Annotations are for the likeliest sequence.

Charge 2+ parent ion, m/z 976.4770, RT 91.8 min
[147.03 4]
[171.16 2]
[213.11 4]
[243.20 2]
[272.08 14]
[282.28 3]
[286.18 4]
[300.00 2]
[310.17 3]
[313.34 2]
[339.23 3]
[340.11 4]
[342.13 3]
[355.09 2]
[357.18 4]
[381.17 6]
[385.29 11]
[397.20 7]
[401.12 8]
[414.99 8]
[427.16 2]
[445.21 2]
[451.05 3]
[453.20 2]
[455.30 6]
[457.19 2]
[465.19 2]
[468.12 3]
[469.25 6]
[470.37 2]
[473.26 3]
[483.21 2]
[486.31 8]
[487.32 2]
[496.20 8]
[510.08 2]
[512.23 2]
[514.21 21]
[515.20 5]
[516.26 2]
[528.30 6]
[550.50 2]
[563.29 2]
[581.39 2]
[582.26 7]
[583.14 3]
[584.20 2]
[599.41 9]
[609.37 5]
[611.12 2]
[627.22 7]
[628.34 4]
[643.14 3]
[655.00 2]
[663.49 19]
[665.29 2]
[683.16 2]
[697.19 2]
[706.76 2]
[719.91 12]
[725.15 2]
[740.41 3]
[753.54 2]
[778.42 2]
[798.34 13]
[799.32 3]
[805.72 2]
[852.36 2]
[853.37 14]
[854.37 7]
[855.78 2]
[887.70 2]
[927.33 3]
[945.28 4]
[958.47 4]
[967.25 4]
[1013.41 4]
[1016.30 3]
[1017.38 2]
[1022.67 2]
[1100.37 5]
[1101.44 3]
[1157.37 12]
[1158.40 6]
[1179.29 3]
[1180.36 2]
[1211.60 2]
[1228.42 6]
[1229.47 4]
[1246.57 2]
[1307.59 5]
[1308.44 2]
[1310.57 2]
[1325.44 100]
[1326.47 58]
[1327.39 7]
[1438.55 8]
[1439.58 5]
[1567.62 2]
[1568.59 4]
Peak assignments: {"147.03": "y1", "272.08": "b3", "310.17": "y2", "357.18": "a4", "381.17": "y3", "385.29": "b4", "486.31": "a5", "496.20": "b5-H2O", "514.21": "b5", "515.20": "b5+i", "528.30": "y4", "599.41": "a6", "609.37": "b6-H2O", "627.22": "b6", "643.14": "y5", "663.49": "y12^2", "719.91": "y13^2", "853.37": "y7", "854.37": "y7+i", "1013.41": "y8", "1100.37": "y9", "1101.44": "y9+i", "1157.37": "y10", "1158.40": "y10+i", "1211.60": "y11-NH3", "1228.42": "y11", "1229.47": "y11+i", "1307.59": "y12-H2O", "1325.44": "y12", "1326.47": "y12+i", "1438.55": "y13", "1439.58": "y13+i", "1567.62": "y14"}
Candidate: GDVLELPAGSC[Carbamidomethyl]PLDFAYK (0.99)
Chemical formula: C88H134N20O28S
Monoisotopic mass: 1950.9397 Da
Error: -0.1 ppm
Residues the ladder does not order: G1-V3, P12-L13

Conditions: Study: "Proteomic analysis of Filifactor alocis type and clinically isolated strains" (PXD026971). Sample species: Filifactor alocis. Sample details: material: cells; medium: fastidious anaerobe agar; time: 3 days; extract: tryptic digest (PreOmics iST). Digested with trypsin. These are HCD spectra acquired on Orbitrap Fusion. The fragment scans are low resolution (about ±0.5 m/z).